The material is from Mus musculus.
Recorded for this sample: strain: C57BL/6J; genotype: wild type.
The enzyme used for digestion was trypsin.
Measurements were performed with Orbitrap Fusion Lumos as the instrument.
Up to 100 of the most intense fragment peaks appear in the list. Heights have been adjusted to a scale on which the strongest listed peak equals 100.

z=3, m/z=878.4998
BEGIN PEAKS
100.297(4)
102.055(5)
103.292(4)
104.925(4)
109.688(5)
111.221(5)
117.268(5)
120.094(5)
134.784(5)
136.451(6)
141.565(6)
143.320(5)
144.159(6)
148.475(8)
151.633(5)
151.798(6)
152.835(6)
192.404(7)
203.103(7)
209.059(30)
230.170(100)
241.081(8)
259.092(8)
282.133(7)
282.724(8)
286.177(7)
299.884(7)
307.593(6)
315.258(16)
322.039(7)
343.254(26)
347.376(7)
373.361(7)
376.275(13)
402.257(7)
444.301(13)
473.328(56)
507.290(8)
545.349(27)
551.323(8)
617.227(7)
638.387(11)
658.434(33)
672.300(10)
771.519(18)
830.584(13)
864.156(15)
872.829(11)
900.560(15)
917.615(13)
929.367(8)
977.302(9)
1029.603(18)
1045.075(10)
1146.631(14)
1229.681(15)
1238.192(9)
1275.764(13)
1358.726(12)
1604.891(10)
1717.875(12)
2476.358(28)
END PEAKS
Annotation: 376.275 -> y1 +K(+229.16), 473.328 -> y2 +P, 830.584 -> y3 +K(+229.16), 917.615 -> y4 +S, 1275.764 -> y7 +TQE, 638.387 -> y7++, 1604.891 -> y10 +AEE, 1045.075 -> y14++, 343.254 -> b1 +(+229.16)-L, 444.301 -> b2 +T, 545.349 -> b3 +T, 658.434 -> b4 +I, 771.519 -> b5 +I, 900.560 -> b6 +E, 1029.603 -> b7 +E, 1229.681 -> b9 +AE, 1358.726 -> b10 +E, 315.258 -> a1, 872.829 -> precursor-NH3+++, 203.103 -> internal TT, 241.081 -> internal EE-H2O, 259.092 -> internal EE, 102.055 -> immonium E, 230.170 -> intact tag
Proposed peptide: (+229.16)-LTTIIEEAEETQESK(+229.16)PK(+229.16), 99%
Modifications: a TMT 6/10/11-plex tag on the N-terminus, a TMT 6/10/11-plex tag on K15 and a TMT 6/10/11-plex tag on K17; Monoisotopic mass: 2632.4780 Da; Precursor mass error: -0.1 ppm; Intensity explained: 60%; Bond coverage: 13 of 16; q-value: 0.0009; Taxon: Mus musculus; Precursor neutral mass: 2632.478 Da; Residues the ladder does not order: A8-E9, T11-E13